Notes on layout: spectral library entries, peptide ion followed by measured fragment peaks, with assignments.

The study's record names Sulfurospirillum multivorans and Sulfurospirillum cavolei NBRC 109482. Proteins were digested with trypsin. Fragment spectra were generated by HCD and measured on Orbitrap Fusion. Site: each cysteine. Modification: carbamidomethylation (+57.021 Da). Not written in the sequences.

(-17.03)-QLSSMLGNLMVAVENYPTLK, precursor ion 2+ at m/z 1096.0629
[120.081, 4]  [129.102, 10][y1-H2O+]  [130.086, 4][y1-NH3+]  [136.075, 5][Imm-Y]  [147.113, 8][y1+]  [173.451, 64]
[173.456, 26]  [201.123, 21][internal LS]  [215.118, 5]  [229.118, 47][internal VE]  [243.113, 4]  [260.197, 6][y2+]
[277.118, 4]  [285.156, 8][internal LGN]  [294.181, 4]  [312.155, 4][b3+]  [343.161, 4][internal VEN]  [363.166, 21]
[365.146, 4]  [381.177, 41][b4-H2O+]  [399.187, 32][b4+]  [436.220, 17]  [440.287, 10][y4-H2O+]  [454.229, 14]
[458.297, 72][y4+]  [484.221, 4]  [502.231, 4][a5+]  [512.217, 52][b5-H2O+]  [530.228, 38][b5+]  [532.309, 7]
[577.261, 5]  [621.361, 14][y5+]  [643.312, 26][b6+]  [700.334, 16][b7+]  [735.403, 14][y6+]  [769.355, 4]
[797.351, 10][b8-NH3+]  [814.377, 9][b8+]  [817.442, 8]  [846.437, 5][y7-H2O+]  [864.447, 34][y7+]  [909.448, 6][b9-H2O+]
[910.433, 4][b9-NH3+]  [927.461, 100][b9+]  [963.515, 34][y8+]  [965.478, 4]  [1034.490, 4]  [1034.553, 68][y9+]
[1041.475, 5][b10-NH3+]  [1058.501, 7][b10+]  [1091.521, 4]  [1133.544, 4]  [1133.618, 44][y10+]  [1140.548, 4][b11-NH3+]
[1228.601, 4][b12+]  [1248.637, 4]  [1264.660, 46][y11+]  [1377.745, 21][y12+]  [1453.685, 4]  [1454.194, 11]
[1491.788, 7][y13+]  [1531.781, 7][y14-NH3+]  [1548.807, 28][y14+]  [1661.894, 7][y15+]
Confidence in the match: secure